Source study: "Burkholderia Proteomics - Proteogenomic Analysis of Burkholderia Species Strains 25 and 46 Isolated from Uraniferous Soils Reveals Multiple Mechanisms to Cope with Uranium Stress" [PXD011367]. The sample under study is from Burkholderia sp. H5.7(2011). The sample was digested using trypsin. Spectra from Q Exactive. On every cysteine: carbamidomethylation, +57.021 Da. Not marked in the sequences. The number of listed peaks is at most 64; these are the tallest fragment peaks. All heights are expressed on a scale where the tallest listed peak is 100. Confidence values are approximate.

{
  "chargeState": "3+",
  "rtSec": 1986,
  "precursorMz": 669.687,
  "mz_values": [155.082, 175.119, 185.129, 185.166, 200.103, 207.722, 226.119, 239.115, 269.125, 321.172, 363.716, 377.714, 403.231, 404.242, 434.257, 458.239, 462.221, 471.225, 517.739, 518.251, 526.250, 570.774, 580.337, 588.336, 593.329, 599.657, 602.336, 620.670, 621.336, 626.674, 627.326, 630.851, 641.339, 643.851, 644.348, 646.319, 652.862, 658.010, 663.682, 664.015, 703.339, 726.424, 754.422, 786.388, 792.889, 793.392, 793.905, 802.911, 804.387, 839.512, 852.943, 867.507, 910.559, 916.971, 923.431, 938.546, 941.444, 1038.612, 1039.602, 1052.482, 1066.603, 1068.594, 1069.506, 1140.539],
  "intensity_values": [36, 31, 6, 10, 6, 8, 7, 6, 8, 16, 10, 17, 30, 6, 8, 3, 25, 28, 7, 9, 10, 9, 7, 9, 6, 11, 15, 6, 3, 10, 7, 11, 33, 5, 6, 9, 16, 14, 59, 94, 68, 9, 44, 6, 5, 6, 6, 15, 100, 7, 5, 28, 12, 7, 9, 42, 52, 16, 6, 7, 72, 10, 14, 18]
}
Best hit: ERLNQLLAQHTGQDVER - 0.99
PTMs: none | Matched intensity: 82% | Precursor neutral mass: 2006.039 Da | Order taken from the database: R2-Q5, Q13-D14, V15-E16
Marked peaks:
175.119,y1
185.129,internal LA
200.103,internal AQ
239.115,internal HT
269.125,b2-NH3
321.172,b5++
377.714,b6++
403.231,y3
434.257,b7++
462.221,y8-H2O++
471.225,y8++
526.250,y9-H2O++
570.774,y10++
593.329,b10-H2O++
602.336,b10++
626.674,y16+++
641.339,b5
643.851,b11-H2O++
644.348,b11-NH3++
646.319,y5
652.862,b11++
663.682,precursor-H2O+++
664.015,precursor-NH3+++
703.339,y6
726.424,a6
754.422,b6
793.905,b14-H2O++
802.911,b14++
804.387,y7
839.512,a7
852.943,y15-NH3++
867.507,b7
916.971,b16++
923.431,y8-H2O
938.546,b8
941.444,y8
1038.612,a9
1052.482,y9-NH3
1066.603,b9
1069.506,y9
1140.539,y10